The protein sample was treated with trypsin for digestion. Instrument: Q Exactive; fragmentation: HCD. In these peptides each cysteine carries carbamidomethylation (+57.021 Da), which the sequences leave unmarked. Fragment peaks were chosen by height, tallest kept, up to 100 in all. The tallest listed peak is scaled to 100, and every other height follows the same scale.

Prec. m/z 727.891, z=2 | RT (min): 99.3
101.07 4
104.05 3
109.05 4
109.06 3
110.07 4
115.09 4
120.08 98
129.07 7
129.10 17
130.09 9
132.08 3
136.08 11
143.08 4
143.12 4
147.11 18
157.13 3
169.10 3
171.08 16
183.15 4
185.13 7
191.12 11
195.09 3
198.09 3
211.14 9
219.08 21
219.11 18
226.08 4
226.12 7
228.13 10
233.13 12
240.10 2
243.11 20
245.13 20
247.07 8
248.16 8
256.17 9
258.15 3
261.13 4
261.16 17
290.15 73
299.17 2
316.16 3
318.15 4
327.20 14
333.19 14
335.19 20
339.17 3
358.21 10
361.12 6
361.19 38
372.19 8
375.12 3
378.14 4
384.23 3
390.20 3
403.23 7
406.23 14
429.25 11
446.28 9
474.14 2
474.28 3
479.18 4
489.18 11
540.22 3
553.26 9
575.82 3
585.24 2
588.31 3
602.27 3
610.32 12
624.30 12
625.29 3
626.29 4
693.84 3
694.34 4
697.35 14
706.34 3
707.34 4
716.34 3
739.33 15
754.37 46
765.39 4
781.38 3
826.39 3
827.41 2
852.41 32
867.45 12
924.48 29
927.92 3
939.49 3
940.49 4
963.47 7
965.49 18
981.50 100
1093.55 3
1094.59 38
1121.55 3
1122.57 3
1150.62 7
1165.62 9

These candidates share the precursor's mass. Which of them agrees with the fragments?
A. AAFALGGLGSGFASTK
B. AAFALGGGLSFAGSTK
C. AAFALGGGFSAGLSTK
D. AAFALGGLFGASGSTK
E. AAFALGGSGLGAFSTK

A
Match counts for b and y ions: 17 for A, 15 for B, 13 for C, 14 for D and 14 for E.

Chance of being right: 99%
Annotation: {"981.50": "y11", "120.08": "imm(F)", "290.15": "b3", "754.37": "y8", "361.19": "b4", "1094.59": "y12", "924.48": "y10", "335.19": "y3", "147.11": "y1", "219.11": "AF internal", "129.10": "y1-H2O", "333.19": "a4", "406.23": "y4", "697.35": "y7", "867.45": "y9", "610.32": "y6", "191.12": "AF-CO internal", "228.13": "LGG internal", "446.28": "a5", "130.09": "y1-NH3", "1165.62": "y13", "248.16": "y2", "403.23": "AFAL internal", "185.13": "AL internal", "115.09": "a2", "143.08": "b2", "474.28": "b5", "157.13": "AL-CO internal", "258.15": "LGS internal", "588.31": "b7", "299.17": "ALGG internal"}